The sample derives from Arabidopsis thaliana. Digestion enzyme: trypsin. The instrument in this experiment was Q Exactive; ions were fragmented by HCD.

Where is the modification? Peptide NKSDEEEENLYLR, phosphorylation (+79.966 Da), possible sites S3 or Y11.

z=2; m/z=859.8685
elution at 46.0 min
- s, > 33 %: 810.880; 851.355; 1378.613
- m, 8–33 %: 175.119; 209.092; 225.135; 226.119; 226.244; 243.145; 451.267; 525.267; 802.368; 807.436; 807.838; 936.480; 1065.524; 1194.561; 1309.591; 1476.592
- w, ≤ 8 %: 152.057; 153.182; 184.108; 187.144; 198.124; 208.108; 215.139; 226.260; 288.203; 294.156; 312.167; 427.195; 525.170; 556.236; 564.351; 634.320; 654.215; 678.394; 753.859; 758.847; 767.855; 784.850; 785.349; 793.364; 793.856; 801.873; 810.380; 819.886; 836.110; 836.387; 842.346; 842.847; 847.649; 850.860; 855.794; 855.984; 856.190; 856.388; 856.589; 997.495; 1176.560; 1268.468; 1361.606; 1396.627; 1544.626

Fits S3, not Y11: y7 at 936.480, y8 at 1065.524 and y10 at 1309.591. The modification is placed on S3, which gives NKS[Phospho]DEEEENLYLR.

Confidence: 99%
Fragment assignments: parent-H3PO4++ 810.88, y11-H3PO4 1378.61, parent-NH3++ 851.36, b2 243.15, b2-NH3 226.12, y10 1309.59, y11 1476.59, y8 1065.52, y7 936.48, y1 175.12, y3 451.27, y6 807.44, y9 1194.56, b2-H2O 225.14, parent-H2O++ 850.86, y5 678.39, y12-H3PO4++ 753.86, y2 288.20, b3-H3PO4 312.17, y4 564.35, b4-H3PO4 427.20, b4 525.17, b5 654.22, b12 1544.63, b10 1268.47, y9-H2O 1176.56, b5-H3PO4 556.24